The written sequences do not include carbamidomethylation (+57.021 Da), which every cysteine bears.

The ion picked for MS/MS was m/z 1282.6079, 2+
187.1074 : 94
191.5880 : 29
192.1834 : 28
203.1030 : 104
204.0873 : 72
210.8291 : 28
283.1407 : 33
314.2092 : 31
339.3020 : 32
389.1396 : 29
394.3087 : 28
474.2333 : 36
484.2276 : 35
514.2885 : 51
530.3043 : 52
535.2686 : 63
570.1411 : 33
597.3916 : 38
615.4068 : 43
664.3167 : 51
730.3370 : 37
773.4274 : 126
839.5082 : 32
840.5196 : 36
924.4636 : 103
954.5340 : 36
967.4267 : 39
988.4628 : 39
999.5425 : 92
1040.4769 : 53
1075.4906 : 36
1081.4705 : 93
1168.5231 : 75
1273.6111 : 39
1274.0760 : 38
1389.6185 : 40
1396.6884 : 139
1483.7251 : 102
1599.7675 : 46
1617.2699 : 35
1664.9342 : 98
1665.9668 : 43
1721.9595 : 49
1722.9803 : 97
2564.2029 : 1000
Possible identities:
1) LLEETEGGHDSPLFDFIESCLR, probability 90%
Mods: only the fixed ones | Formula: C112H170N28O39S | Error: +4.4 ppm | Share of listed intensity explained: 51% | Backbone bonds with an ion: 6 of 21 | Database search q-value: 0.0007 | Protein: Coatomer subunit gamma-2 (copg2, Q9PUE4) | Residues: 239-260 | Observed mass: 2563.201 Da | Residues the ladder does not order: L1-E4, T5-D10, P12-D15, F16-I17, S19-R22
Assignments: precursor+ at 2564.2029 | y11+ at 1396.6884 | y7+ at 924.4636 | y12+ at 1483.7251 | b10+ at 1081.4705 | b11+ at 1168.5231 | y4+ at 535.2686 | y18++ at 1040.4769 | y5+ at 664.3167 | precursor-H2O++ at 1273.6111 | precursor-NH3++ at 1274.0760

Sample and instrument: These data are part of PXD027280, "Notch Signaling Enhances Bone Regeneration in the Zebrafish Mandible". Species of origin: Danio rerio. For digestion, trypsin was used. Spectra were acquired on Q Exactive HF. These are deconvoluted peaks, so an ion of higher charge, the precursor included, can appear at its 1+ m/z.